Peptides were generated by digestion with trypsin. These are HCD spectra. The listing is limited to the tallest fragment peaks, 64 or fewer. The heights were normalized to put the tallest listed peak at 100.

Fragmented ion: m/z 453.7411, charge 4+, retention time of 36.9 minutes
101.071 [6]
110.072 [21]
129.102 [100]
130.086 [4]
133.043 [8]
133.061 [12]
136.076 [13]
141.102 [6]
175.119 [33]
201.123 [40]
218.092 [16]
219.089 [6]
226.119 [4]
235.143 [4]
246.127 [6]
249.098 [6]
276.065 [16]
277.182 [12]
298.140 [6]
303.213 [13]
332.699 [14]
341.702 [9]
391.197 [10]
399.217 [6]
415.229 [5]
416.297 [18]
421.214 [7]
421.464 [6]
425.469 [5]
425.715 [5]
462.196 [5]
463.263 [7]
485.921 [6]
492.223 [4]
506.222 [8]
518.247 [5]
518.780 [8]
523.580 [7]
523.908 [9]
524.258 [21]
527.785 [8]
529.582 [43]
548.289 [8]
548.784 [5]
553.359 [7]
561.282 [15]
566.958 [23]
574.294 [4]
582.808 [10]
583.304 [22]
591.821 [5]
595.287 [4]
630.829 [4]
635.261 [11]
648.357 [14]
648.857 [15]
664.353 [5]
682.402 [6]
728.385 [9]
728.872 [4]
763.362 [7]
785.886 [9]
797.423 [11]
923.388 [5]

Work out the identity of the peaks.
175.12 y_1 +R; 303.21 y_2 +K; 416.30 y_3 +I; 553.36 y_4 +H; 277.18 y_4++; 682.40 y_5 +E; 341.70 y_5++; 797.42 y_6 +D; 399.22 y_6++; 463.26 y_7++ +K; 527.79 y_8++ +E; 591.82 y_9++ +Q; 648.36 y_10++ +L; 485.92 y_11+++ +C(+57.02); 785.89 y_12++ +D; 524.26 y_12+++; 566.96 y_13+++ +K; 425.47 y_13++++; 332.70 y_5-H2O++; 518.78 y_8-H2O++; 582.81 y_9-H2O++; 583.30 y_9-NH3++; 101.07 imm. Q; 110.07 imm. H; 133.04 imm. C(cam); 648.86 y_10++ isotope

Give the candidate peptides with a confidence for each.
- LKDC(+57.02)LQEKDEHIKR - 0.99
Looks chimeric with: DLLREQHC(+57.02)KEDSER/4 at m/z 454.47, with 506.22 y_4; 635.26 y_5; 763.36 y_6; 923.39 y_7